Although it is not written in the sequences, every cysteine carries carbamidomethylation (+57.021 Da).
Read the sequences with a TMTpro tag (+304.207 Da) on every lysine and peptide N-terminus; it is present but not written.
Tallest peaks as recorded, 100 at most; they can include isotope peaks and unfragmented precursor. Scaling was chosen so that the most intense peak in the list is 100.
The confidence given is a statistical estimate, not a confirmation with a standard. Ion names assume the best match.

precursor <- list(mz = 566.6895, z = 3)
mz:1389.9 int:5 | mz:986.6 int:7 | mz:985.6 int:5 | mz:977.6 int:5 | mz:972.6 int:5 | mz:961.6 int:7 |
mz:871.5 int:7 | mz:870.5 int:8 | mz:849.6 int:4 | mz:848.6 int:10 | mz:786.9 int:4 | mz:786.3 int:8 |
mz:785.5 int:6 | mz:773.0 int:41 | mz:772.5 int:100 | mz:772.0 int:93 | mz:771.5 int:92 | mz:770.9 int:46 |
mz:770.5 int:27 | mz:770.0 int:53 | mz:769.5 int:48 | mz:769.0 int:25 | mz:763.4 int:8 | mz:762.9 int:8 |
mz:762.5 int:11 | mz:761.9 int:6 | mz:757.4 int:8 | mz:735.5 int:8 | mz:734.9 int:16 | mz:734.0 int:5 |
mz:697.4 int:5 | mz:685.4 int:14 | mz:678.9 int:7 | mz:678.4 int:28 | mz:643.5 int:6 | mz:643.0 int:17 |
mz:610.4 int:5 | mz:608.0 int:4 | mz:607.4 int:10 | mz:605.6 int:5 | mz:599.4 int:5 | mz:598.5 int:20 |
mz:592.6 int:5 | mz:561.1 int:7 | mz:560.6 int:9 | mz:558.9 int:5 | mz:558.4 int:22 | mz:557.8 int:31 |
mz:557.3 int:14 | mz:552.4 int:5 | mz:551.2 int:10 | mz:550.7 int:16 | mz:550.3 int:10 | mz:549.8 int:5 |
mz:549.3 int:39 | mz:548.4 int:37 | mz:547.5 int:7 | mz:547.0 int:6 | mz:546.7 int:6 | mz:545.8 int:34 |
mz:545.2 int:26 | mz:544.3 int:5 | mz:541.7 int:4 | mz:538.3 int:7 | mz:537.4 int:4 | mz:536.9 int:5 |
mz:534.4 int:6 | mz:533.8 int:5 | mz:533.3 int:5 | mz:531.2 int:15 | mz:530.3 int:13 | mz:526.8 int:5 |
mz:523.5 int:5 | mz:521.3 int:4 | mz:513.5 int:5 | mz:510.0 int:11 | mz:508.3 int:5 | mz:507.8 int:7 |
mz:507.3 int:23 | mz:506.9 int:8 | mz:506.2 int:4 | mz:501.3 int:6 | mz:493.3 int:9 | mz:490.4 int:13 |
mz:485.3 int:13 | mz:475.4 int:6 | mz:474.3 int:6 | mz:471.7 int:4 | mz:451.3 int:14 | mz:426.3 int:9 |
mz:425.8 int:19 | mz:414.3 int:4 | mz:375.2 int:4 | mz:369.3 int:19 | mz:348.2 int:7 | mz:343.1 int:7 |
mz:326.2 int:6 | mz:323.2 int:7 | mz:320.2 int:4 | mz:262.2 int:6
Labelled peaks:
- y4, 414.3
- y5 +A, 485.3
- y6 +I, 598.5
- y7 +S, 685.4
- y8 +Y, 848.6
- y9 +L, 961.6
- b1^2 +K, 369.3
- b2^2 +L, 425.8
- b3^2 +Y, 507.3
- b4^2 +S, 550.7
- b5^2 +I, 607.4
- b6^2 +A, 643.0
- b7^2 +A, 678.4
- b9^2 +PA, 762.5
- y3-17, 326.2
- a3, 985.6
- precursor-18^3, 560.6
- y6+i, 599.4
- y8+i, 849.6
Top hit: KLYSIAAPAR
How sure: fairly confident, 90%
Chemical formula: C66[13C]14H134N16[15N]4O19
Calculated monoisotopic mass: 1697.0485 Da
Precursor mass error: -1.1 ppm
Explained intensity: 17%
Bonds covered: 8 of 9
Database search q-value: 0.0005
Observed mass: 1697.047 Da
Order not fixed by the main ion series: P8-A9

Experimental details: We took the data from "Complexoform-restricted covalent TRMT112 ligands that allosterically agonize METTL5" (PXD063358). Sample species: Homo sapiens. Conditions of this sample: strain: Ramos; material: cells; extract: streptavidin enrichment of probe-labelled proteins (protein-directed ABPP); method: TMT multiplex, MS3, Orbitrap; multiplexed conditions: DMSO or competitors FWG-1A, FWG-1B, FWG-2A, FWG-2B (50 µM, 3 h) followed by alkyne probes FWG-3A, FWG-3B, FWG-4A, FWG-4B (10 µM, 1 h); fraction: 02. The digestion used trypsin. MS/MS fragmentation: CID. The fragment scans are low resolution (about ±0.5 m/z).